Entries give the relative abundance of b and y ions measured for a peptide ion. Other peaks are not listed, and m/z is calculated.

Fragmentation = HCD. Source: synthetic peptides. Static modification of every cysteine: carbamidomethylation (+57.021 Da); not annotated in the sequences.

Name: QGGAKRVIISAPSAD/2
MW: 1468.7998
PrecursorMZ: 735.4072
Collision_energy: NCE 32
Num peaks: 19
134.04 4 y1
186.09 1 b2
205.08 7 y2
292.11 9 y3
389.17 100 y4
460.20 10 y5
505.81 2 b10++
541.33 9 b11++
547.24 3 y6
589.85 5 b12++
633.37 10 b13++
668.89 8 b14++
810.49 9 b8
923.58 16 b9
1010.61 9 b10
1028.57 2 y10
1081.65 62 b11
1156.67 2 y11
1265.73 2 b13

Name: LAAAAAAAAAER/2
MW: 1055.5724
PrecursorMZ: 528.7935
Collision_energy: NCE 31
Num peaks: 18
175.12 16 y1
185.13 98 b2
256.17 69 b3
327.20 46 b4
365.70 4 y8++
375.20 9 y3
398.24 20 b5
401.21 7 y9++
446.24 24 y4
469.28 13 b6
517.27 47 y5
588.31 74 y6
611.35 18 b8
659.35 100 y7
730.38 99 y8
801.42 45 y9
872.46 60 y10
943.50 12 y11

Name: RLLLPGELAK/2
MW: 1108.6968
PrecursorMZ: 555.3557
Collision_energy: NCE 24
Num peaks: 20
147.11 100 y1
218.15 86 y2
270.19 3 b2
325.72 2 b6++
331.23 60 y3
383.28 5 b3
390.24 17 b7++
446.78 32 b8++
460.28 3 y4
482.30 19 b9++
496.36 54 b4
517.30 3 y5
593.41 2 b5
614.35 29 y6
650.43 3 b6
727.43 3 y7
779.48 65 b7
892.56 48 b8
953.60 8 y9
963.60 69 b9

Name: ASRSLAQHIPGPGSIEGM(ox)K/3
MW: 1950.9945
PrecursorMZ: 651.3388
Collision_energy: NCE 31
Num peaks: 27
147.11 2 y1
159.08 1 b2
351.17 3 y3
357.70 2 b7++
402.21 1 b4
417.70 9 y8++
426.23 100 b8++
446.22 1 y9++
480.21 1 y4
482.77 31 b9++
494.74 25 y10++
531.30 1 b10++
551.28 2 y11++
559.81 2 b11++
586.33 3 b6
593.30 2 y5
619.81 1 y12++
680.33 1 y6
714.39 48 b7
737.35 1 y7
801.42 1 b16++
834.40 7 y8
851.45 25 b8
891.42 6 y9
964.53 19 b9
988.48 59 y10
1101.56 1 y11

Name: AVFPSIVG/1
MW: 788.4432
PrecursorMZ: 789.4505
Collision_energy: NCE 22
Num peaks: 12
171.11 1 b2
175.11 1 y2
288.19 1 y3
318.18 5 b3
375.22 1 y4
415.23 3 b4
472.28 100 y5
502.27 5 b5
615.35 40 b6
619.34 29 y6
714.42 31 b7
718.41 1 y7

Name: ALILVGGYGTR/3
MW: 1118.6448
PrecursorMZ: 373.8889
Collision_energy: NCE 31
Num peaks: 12
175.12 27 y1
185.13 67 b2
248.63 2 y4++
276.17 5 y2
298.21 87 b3
333.19 100 y3
411.30 20 b4
496.25 22 y4
553.27 15 y5
610.29 59 y6
709.36 29 y7
822.45 7 y8

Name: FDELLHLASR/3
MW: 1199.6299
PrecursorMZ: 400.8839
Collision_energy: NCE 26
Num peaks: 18
175.12 13 y1
262.15 7 y2
263.10 16 b2
292.17 59 y5++
333.19 32 y3
348.71 29 y6++
378.19 1 b6++
392.15 5 b3
405.25 25 y7++
446.27 62 y4
469.77 35 y8++
505.23 2 b4
527.29 100 y9++
583.33 78 y5
618.31 1 b5
696.42 35 y6
755.37 1 b6
809.50 9 y7

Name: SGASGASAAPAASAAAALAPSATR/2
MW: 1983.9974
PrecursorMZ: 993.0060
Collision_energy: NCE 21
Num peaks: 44
175.12 1 y1
216.10 1 b3
276.17 2 y2
303.13 1 b4
347.20 1 y3
360.15 1 b5
431.19 8 b6
434.24 1 y4
518.22 5 b7
531.29 47 y5
589.26 17 b8
602.33 31 y6
660.29 66 b9
663.36 3 y15++
698.88 1 y16++
715.41 10 y7
757.35 1 b10
777.92 1 y18++
786.45 10 y8
813.43 1 y19++
828.38 4 b11
841.94 1 y20++
857.48 7 y9
885.46 2 y21++
899.42 7 b12
920.98 1 y22++
928.52 7 y10
986.45 3 b13
999.56 5 y11
1057.49 3 b14
1086.59 10 y12
1128.53 4 b15
1157.63 5 y13
1199.57 5 b16
1228.66 2 y14
1270.60 5 b17
1325.72 100 y15
1383.69 11 b18
1396.75 23 y16
1454.72 13 b19
1467.79 7 y17
1554.82 8 y18
1638.81 1 b21
1810.89 1 b23

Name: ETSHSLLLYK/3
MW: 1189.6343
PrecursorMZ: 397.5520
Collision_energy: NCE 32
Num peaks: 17
147.11 72 y1
212.13 3 y3++
231.10 1 b2
268.68 2 y4++
310.18 100 y2
423.26 50 y3
437.26 8 y7++
455.19 3 b4
480.78 5 y8++
531.30 1 y9++
536.34 21 y4
542.22 1 b5
649.43 2 y5
655.30 1 b6
736.46 9 y6
768.39 1 b7
873.52 1 y7

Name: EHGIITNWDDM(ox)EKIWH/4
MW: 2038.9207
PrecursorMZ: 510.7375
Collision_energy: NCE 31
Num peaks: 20
156.08 100 y1
267.11 16 b2
324.13 26 b3
326.18 4 b6++
342.16 16 y2
383.20 2 b7++
430.21 5 y6++
437.21 48 b4
455.24 7 y3
487.72 8 y7++
545.24 16 y8++
550.30 28 b5
583.34 7 y4
638.28 18 y9++
651.35 10 b6
695.30 5 y10++
712.38 4 y5
745.82 4 y11++
765.39 4 b7
974.44 2 y7

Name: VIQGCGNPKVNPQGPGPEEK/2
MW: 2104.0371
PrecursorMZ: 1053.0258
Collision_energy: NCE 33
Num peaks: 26
213.16 7 b2
276.16 6 y2
341.22 8 b3
398.24 3 b4
502.25 15 y4
559.27 8 y5
656.33 46 y6
688.86 7 y13++
713.35 60 y7
729.33 17 b7
774.39 3 y15++
841.41 7 y8
854.41 6 y16++
882.92 25 y17++
938.46 100 y9
946.95 23 y18++
954.48 3 b9
1003.49 9 y19++
1052.50 50 y10
1151.57 13 y11
1167.59 31 b11
1279.66 2 y12
1376.72 37 y13
1392.71 10 b13
1449.73 6 b14
1547.78 3 y15

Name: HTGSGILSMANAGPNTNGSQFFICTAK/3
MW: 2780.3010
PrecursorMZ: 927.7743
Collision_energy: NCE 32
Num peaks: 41
147.11 22 y1
218.15 21 y2
239.11 26 b2
296.14 4 b3
319.20 31 y3
333.68 4 b7++
377.20 8 b8++
383.17 5 b4
440.19 12 b5
442.72 3 b9++
478.24 8 b10++
479.23 100 y4
535.26 16 b11++
553.27 37 b6
570.78 17 b12++
592.31 46 y5
666.36 49 b7
687.33 4 y12++
739.38 47 y6
753.39 37 b8
755.36 4 b16++
792.88 19 y14++
812.38 4 b17++
821.39 7 y15++
884.43 34 b9
886.45 44 y7
955.47 37 b10
1014.51 18 y8
1069.51 31 b11
1095.51 3 b22++
1101.54 19 y9
1140.55 50 b12
1158.56 45 y10
1197.57 45 b13
1272.60 31 y11
1373.65 19 y12
1408.66 4 b15
1487.69 5 y13
1584.75 12 y14
1641.77 13 y15
1712.81 3 y16

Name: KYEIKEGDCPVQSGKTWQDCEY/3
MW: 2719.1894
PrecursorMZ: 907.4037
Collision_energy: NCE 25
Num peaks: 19
182.08 38 y1
421.21 22 b3
471.15 64 y3
534.29 38 b4
562.26 25 b9++
610.78 25 b10++
660.32 100 b11++
714.24 24 y5
724.35 60 b12++
791.43 22 b6
799.35 31 y13++
860.42 33 b15++
910.95 31 b16++
963.48 47 b8
1003.99 37 b17++
1068.01 53 b18++
1123.51 45 b9
1270.07 46 b21++
1296.55 42 y21++

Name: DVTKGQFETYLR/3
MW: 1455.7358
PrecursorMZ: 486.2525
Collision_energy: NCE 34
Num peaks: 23
175.12 33 y1
215.10 31 b2
226.14 2 y3++
276.66 3 y4++
288.20 24 y2
315.17 2 b6++
316.15 3 b3
388.70 1 b7++
414.72 1 y6++
451.27 39 y3
501.27 2 b5
507.26 1 y8++
552.31 100 y4
571.30 24 y9++
621.83 50 y10++
629.33 21 b6
671.36 1 y11++
681.36 33 y5
776.39 6 b7
828.43 20 y6
905.44 1 b8
956.48 5 y7
1013.51 47 y8